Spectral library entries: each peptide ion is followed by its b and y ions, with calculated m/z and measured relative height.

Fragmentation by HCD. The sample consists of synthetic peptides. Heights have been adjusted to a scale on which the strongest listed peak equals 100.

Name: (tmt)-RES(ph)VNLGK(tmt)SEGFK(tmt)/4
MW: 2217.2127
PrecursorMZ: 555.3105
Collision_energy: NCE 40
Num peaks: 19
193.6393 25 b1++
258.1606 36 b2++
262.1757 4 y2++
341.6598 15 b3++
376.2757 87 y1
385.2375 20 y6+++
386.2713 12 b1
398.7238 5 y5++
448.2155 27 b5++
515.3139 16 b2
523.3442 31 y2
577.3527 16 y6++
580.3656 86 y3
605.8635 100 y7++
662.4055 65 y8++
709.4082 26 y4
719.4269 40 y9++
768.9611 12 y10++
796.4402 49 y5

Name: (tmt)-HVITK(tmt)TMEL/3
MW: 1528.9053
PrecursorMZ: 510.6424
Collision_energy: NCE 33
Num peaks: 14
132.1019 33 y1
233.6524 17 b2++
261.1445 10 y2
290.1944 23 b3++
340.7183 10 b4++
367.2291 57 b1
466.2975 93 b2
519.3472 93 b5++
569.8711 100 b6++
579.3816 17 b3
635.3913 90 b7++
699.9126 70 b8++
850.4905 7 y5
951.5382 27 y6

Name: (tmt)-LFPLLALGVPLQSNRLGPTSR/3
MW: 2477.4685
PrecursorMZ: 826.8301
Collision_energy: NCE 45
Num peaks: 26
175.1190 29 y1
262.1510 6 y2
343.2543 100 b1
460.2514 7 y4
490.3227 82 b2
517.2729 18 y5
558.2994 2 y10++
587.3754 10 b3
630.3569 15 y6
663.3679 14 y12++
700.4595 72 b4
712.9020 2 y13++
741.4128 5 y14++
797.9548 3 y15++
813.5436 34 b5
833.4734 6 y16++
884.5807 33 b6
890.0154 3 y17++
900.5010 1 y8
987.5330 2 y9
995.0838 6 y19++
997.6647 5 b7
1054.6863 8 b8
1068.6180 2 y20++
1325.7284 11 y12
1481.8184 2 y14

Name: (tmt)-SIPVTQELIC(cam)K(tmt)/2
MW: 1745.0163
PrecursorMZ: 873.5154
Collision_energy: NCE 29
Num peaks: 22
317.2022 29 b1
376.2757 11 y1
430.2863 100 b2
527.3391 2 b3
536.3064 22 y2
626.4075 13 b4
649.3904 10 y3
658.8759 10 y9++
715.4180 5 y10++
727.4551 6 b5
762.4745 9 y4
855.5137 5 b6
891.5171 8 y5
984.5563 7 b7
1019.5757 6 y6
1097.6404 7 b8
1120.6234 10 y7
1210.7245 9 b9
1219.6918 3 y8
1316.7445 62 y9
1370.7551 2 b10
1429.8286 4 y10